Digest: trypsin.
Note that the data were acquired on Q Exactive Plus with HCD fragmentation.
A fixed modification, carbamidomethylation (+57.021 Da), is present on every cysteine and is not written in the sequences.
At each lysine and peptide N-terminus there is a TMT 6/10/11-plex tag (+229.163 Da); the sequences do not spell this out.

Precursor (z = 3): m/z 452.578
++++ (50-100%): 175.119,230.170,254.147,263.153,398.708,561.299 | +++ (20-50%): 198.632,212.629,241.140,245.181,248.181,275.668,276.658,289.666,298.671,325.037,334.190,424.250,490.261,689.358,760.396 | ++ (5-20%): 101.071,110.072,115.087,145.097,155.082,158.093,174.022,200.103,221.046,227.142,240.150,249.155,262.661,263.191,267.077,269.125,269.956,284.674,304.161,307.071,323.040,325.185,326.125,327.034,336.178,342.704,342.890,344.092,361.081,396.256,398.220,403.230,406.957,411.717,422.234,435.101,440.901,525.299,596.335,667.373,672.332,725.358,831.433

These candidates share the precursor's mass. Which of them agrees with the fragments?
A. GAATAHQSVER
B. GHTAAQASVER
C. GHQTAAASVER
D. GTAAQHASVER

Option B: GHTAAQASVER. The number of matched b and y ions is 4 for A, 17 for B, 9 for C and 6 for D.

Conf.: high, 99%
Annotation: y1+ +R at 175.12, y2+ +E at 304.16, y3+ +V at 403.23, y4+ +S at 490.26, y5+ +A at 561.30, y6+ +Q at 689.36, y7+ +A at 760.40, y8+ +A at 831.43, b2+ +GH at 424.25, b2++ at 212.63, b3+ +T at 525.30, b3++ at 263.15, b4+ +A at 596.34, b4++ at 298.67, b5+ +A at 667.37, b5++ at 334.19, b6++ +Q at 398.22, y1-NH3+ at 158.09, y6-NH3+ at 672.33, y6-H2O++ at 336.18, b3-H2O++ at 254.15, b4-H2O++ at 289.67, b5-H2O++ at 325.19, a2+ at 396.26, AQ internal at 200.10, imm. Q at 101.07, imm. H at 110.07, cleaved tag at 230.17